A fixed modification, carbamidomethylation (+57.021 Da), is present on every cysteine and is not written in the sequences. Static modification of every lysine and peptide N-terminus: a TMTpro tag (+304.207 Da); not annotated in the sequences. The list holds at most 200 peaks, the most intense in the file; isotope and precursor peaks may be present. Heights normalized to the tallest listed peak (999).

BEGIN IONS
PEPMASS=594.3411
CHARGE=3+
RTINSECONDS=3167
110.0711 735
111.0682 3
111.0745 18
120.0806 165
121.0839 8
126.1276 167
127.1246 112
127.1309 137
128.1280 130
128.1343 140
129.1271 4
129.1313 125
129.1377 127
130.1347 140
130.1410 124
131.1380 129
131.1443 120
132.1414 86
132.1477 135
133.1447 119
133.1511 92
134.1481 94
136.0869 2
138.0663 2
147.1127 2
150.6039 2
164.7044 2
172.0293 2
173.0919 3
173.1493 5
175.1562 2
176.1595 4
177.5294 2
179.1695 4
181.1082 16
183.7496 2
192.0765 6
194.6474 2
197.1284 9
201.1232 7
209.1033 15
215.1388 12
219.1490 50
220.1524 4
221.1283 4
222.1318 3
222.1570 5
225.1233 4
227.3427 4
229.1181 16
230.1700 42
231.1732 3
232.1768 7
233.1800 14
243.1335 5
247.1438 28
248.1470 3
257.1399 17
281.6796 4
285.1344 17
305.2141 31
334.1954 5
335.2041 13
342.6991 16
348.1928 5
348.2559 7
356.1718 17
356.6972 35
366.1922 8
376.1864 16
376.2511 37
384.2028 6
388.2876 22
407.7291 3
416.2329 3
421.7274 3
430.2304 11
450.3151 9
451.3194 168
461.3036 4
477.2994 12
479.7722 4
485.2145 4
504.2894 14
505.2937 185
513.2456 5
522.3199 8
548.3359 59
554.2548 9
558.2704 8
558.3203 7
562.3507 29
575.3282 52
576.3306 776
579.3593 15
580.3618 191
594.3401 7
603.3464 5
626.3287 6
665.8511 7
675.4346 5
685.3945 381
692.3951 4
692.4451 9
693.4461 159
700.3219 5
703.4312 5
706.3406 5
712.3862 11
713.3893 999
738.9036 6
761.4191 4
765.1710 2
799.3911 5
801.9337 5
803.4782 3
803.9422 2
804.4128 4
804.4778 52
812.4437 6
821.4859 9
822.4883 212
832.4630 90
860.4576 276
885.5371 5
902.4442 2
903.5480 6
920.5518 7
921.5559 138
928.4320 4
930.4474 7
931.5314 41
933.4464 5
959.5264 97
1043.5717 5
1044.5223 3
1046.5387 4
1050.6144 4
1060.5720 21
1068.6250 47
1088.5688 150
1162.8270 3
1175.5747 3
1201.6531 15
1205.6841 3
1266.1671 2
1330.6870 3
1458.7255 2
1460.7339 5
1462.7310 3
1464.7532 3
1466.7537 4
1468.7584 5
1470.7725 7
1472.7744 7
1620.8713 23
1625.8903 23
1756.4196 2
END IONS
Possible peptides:
- AEAHFVELEK: secure
Modifications: only the fixed ones | Elemental formula: C69[13C]14H131N15[15N]4O23 | Intensity explained: 92% | Bonds covered: 9 of 9 | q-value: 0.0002 | Species: Rattus norvegicus | Neutral mass: 1780.001 Da | Order taken from the database: none
Interpreted peaks:
m/z 110.0711: Imm-H
m/z 111.0745: Imm-H isotope
m/z 120.0806: Imm-F
m/z 121.0839: Imm-F isotope
m/z 126.1276: reporter
m/z 127.1246: reporter
m/z 127.1309: reporter
m/z 128.1280: reporter
m/z 128.1343: reporter
m/z 129.1271: reporter
m/z 129.1313: reporter
m/z 129.1377: reporter
m/z 130.1347: reporter
m/z 130.1410: reporter
m/z 131.1380: reporter
m/z 131.1443: reporter
m/z 132.1414: reporter
m/z 132.1477: reporter
m/z 133.1447: reporter
m/z 133.1511: reporter
m/z 134.1481: reporter
m/z 181.1082: int. AH-CO
m/z 201.1232: int. VE-CO
m/z 209.1033: int. AH
m/z 215.1388: int. EL-CO
m/z 219.1490: int. FV-CO
m/z 220.1524: int. FV-CO isotope
m/z 225.1233: int. EL-H2O
m/z 229.1181: int. VE
m/z 243.1335: int. EL
m/z 247.1438: int. FV
m/z 248.1470: int. FV isotope
m/z 257.1399: int. HF-CO
m/z 281.6796: y2-H2O 2+
m/z 285.1344: int. HF
m/z 305.2141: intact tag
m/z 348.1928: b4-H2O 2+
m/z 348.2559: a1
m/z 356.1718: int. AHF
m/z 376.1864: int. FVE
m/z 376.2511: b1
m/z 384.2028: int. HFV
m/z 421.7274: b5-H2O 2+
m/z 451.3194: y1
m/z 477.2994: a2
m/z 485.2145: int. EAHF
m/z 505.2937: b2
m/z 513.2456: int. HFVE
m/z 548.3359: a3
m/z 558.3203: b3-H2O
m/z 562.3507: y2-H2O
m/z 576.3306: b3
m/z 580.3618: y2
m/z 594.3401: p 3+
m/z 603.3464: y7 2+
m/z 665.8511: b9 2+
m/z 675.4346: y3-H2O
m/z 685.3945: a4
m/z 693.4461: y3
m/z 713.3893: b4
m/z 804.4778: y4-H2O
m/z 822.4883: y4
m/z 832.4630: a5
m/z 860.4576: b5
m/z 903.5480: y5-H2O
m/z 921.5559: y5
m/z 931.5314: a6
m/z 959.5264: b6
m/z 1050.6144: y6-H2O
m/z 1060.5720: a7
m/z 1068.6250: y6
m/z 1088.5688: b7
m/z 1201.6531: b8
m/z 1205.6841: y7
m/z 1330.6870: b9

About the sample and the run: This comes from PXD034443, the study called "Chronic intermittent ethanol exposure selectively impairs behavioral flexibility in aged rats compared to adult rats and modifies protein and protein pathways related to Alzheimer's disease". The sample is from Rattus norvegicus. Sample details: material: hippocampus; time: young adult (8 weeks old at start); tmt mix: ethanol gavage and water gavage rats; fraction: 21. Protease: trypsin. Acquisition was done on Q Exactive HF.